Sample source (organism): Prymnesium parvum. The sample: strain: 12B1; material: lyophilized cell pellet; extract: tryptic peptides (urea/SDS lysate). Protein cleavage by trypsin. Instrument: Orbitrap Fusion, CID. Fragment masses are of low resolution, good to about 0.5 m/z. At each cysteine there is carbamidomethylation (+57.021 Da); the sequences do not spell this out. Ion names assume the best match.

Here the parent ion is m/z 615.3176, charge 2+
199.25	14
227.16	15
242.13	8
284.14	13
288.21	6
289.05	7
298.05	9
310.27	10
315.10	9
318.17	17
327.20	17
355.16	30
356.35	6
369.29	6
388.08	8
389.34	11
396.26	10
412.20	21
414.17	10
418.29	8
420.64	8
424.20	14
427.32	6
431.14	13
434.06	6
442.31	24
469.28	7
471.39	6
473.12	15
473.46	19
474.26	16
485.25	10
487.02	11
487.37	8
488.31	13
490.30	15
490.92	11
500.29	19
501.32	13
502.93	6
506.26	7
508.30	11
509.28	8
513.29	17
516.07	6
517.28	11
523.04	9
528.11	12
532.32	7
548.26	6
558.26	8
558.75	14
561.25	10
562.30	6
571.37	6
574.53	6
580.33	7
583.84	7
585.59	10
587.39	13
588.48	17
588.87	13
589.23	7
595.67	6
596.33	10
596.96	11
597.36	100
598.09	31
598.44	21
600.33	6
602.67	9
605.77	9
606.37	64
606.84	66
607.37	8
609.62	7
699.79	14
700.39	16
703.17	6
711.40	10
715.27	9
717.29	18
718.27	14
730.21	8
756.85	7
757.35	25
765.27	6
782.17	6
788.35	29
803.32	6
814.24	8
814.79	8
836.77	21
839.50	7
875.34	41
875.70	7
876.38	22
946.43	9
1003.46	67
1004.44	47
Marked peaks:
- 199.25: a2
- 227.16: b2
- 284.14: b3
- 289.05: y3
- 327.20: a4
- 355.16: b4
- 356.35: b4 iso1
- 414.17: a5
- 424.20: b5-H2O
- 442.31: b5
- 473.12: y5
- 513.29: b6
- 558.75: y12^2
- 606.37: precursor-H2O^2
- 717.29: y7
- 757.35: b8
- 788.35: y8
- 875.34: y9
- 946.43: y10
- 1003.46: y11
- 1004.44: y11 iso1
Candidate peptides: {"LLGASAEDPSAAK": 0.99}
Chemical formula: C52H88N14O20; Monoisotopic mass: 1228.6299 Da; Error: -7.5 ppm; Share of listed intensity explained: 34%; Backbone bonds with an ion: 8 of 12; From protein: Terpene cyclase/mutase family member (AB1Y20_003746, A0AB34J7H5); Residues: 309-321; Species: Prymnesium parvum; Measured neutral mass: 1228.621 Da